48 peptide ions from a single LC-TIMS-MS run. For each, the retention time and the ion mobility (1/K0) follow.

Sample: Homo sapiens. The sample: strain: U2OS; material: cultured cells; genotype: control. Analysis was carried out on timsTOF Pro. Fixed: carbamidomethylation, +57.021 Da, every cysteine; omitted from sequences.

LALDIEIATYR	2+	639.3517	25.3	0.954
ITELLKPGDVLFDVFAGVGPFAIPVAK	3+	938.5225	43.0	1.055
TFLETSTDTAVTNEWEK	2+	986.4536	21.5	1.160
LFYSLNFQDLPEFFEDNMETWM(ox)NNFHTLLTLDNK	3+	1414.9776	46.9	1.208
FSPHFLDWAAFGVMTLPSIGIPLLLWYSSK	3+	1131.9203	47.0	1.157
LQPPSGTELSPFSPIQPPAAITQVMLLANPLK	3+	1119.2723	43.6	1.167
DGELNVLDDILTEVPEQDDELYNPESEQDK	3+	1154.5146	36.8	1.120
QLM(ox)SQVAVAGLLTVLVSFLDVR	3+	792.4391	47.2	1.103
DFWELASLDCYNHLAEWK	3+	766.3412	33.4	0.944
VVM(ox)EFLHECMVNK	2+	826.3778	16.9	1.094
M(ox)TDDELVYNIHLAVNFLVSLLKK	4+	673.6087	47.0	0.913
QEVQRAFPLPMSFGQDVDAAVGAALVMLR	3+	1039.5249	45.4	1.153
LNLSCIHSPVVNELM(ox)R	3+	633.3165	22.2	0.867
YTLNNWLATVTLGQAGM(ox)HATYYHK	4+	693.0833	28.1	0.950
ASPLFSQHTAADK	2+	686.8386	9.4	0.989
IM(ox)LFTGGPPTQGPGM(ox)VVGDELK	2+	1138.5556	25.7	1.261
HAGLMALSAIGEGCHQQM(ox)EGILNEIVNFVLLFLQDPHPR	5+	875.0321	47.0	1.096
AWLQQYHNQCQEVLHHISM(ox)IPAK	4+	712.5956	21.8	0.985
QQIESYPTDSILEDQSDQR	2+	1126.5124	19.1	1.216
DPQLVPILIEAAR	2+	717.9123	30.6	1.000
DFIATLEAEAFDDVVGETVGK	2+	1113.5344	42.1	1.233
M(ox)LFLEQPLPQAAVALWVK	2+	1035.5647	36.6	1.223
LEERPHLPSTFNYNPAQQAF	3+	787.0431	23.4	0.920
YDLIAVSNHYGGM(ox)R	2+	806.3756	17.0	1.104
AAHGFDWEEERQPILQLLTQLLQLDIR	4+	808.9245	46.7	0.906
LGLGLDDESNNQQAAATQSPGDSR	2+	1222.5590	16.5	1.260
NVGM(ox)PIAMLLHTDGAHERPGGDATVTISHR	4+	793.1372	20.9	1.020
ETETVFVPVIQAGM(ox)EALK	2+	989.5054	29.4	1.216
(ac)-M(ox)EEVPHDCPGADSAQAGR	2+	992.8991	10.3	1.132
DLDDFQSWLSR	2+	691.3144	27.7	0.985
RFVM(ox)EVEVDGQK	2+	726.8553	10.8	1.017
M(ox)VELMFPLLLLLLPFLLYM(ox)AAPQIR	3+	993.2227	47.4	1.224
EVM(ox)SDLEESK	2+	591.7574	5.2	0.896
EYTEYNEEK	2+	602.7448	4.9	0.943
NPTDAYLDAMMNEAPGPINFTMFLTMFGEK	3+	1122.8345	46.9	1.124
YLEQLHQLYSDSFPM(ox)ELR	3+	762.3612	26.2	0.926
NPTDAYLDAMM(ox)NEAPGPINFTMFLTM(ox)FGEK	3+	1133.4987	41.7	1.135
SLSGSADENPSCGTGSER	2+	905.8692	6.4	1.047
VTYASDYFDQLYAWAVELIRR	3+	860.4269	45.7	1.069
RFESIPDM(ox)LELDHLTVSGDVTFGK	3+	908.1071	27.5	1.062
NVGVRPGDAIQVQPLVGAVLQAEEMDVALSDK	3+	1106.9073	37.3	1.103
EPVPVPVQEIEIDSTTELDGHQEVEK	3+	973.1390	26.0	1.153
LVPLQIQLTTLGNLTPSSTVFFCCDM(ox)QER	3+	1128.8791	37.9	1.115
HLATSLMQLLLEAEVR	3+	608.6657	36.2	0.886
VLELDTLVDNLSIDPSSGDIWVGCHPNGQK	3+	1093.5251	34.4	1.071
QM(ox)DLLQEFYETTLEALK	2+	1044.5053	41.2	1.210
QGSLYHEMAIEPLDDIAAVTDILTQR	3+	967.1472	39.3	1.061
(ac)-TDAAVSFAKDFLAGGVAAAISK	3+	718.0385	40.5	1.012